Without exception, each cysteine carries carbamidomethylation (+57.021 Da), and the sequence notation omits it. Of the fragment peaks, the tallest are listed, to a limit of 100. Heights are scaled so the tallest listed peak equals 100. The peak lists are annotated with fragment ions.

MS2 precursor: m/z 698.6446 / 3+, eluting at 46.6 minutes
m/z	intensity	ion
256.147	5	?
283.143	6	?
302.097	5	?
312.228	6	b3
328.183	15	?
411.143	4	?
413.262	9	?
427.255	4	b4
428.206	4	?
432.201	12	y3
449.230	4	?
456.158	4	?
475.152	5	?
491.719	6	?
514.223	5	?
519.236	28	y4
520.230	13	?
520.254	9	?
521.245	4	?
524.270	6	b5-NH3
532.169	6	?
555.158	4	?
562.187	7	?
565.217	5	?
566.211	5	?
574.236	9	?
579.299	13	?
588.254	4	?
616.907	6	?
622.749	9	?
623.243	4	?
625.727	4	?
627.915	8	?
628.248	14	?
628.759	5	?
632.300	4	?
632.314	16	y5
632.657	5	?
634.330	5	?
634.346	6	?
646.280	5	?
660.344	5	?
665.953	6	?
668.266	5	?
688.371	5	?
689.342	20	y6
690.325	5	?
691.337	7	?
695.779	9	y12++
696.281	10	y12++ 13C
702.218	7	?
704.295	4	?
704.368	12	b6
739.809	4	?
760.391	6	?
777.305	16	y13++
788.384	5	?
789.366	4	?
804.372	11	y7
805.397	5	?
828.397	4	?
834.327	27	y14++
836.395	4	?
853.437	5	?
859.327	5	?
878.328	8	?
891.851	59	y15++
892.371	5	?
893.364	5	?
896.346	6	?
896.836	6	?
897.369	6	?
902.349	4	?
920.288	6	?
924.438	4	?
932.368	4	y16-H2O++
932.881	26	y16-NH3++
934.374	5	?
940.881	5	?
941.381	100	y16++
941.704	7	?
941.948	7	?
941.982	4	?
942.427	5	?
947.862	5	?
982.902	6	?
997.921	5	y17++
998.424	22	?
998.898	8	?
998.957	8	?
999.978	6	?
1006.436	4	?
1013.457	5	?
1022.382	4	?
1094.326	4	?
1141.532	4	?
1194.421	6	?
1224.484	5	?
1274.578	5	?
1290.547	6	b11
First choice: VLVDNYFCGAEDGLSCPR with a sodium ion in place of a proton (+21.982 Da) (unlocalised) - 0.90
Organism: Homo sapiens
Neutral mass: 2092.912 Da

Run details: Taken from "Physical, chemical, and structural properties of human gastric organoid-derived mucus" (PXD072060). Species listed for the study: Homo sapiens and Sus scrofa domesticus. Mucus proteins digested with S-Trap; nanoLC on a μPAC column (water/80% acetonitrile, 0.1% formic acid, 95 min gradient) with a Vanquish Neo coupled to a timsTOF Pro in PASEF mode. Protein digestion was performed with trypsin. The peptides were measured on Bruker Daltonics timsTOF series.